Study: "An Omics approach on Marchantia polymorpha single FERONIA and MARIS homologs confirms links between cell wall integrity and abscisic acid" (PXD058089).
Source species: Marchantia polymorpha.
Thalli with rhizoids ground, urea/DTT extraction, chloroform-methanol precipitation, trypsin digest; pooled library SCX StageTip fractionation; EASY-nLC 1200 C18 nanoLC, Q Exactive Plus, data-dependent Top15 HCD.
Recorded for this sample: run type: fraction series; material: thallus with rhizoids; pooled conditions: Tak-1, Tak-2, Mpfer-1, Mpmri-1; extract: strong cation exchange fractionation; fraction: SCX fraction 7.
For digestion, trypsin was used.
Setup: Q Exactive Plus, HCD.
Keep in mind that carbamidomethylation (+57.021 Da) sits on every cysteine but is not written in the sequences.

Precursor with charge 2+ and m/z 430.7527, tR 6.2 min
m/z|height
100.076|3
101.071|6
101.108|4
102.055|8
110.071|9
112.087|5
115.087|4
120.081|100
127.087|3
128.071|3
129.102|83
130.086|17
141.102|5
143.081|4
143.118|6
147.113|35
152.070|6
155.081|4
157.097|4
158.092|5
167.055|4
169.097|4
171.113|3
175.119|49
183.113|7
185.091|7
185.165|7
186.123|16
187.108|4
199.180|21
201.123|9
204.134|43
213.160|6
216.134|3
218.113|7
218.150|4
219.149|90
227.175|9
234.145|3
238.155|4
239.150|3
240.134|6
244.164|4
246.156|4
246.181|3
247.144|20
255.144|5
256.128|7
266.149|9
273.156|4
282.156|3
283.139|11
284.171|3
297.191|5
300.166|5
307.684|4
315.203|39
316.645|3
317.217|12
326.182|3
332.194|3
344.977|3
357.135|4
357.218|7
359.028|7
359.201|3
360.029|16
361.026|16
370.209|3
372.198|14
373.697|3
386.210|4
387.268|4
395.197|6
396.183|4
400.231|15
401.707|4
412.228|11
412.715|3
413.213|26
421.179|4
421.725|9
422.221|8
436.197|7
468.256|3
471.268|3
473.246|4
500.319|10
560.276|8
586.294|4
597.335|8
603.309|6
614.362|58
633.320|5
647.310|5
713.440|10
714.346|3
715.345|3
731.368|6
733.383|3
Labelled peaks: 147.113 [y1 +K], 218.150 [y2 +A], 315.203 [y3 +P], 500.319 [y5 +GK], 614.362 [y6 +N], 307.684 [y6^2+], 357.218 [y7^2+ +V], 247.144 [b2 +FV], 129.102 [y1-H2O], 130.086 [y1-NH3], 201.123 [y2-NH3], 297.191 [y3-H2O], 597.335 [y6-NH3], 219.149 [a2], 300.166 [int. NGK], 101.108 [immonium K], 120.081 [immonium F]
Peptide: FVNGKPAK [very high, 99%]
Modified residues: none
Monoisotopic mass: 859.4916 Da
Share of listed intensity explained: 46%
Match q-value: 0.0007
Protein's organism: Marchantia polymorpha
Neutral mass: 859.491 Da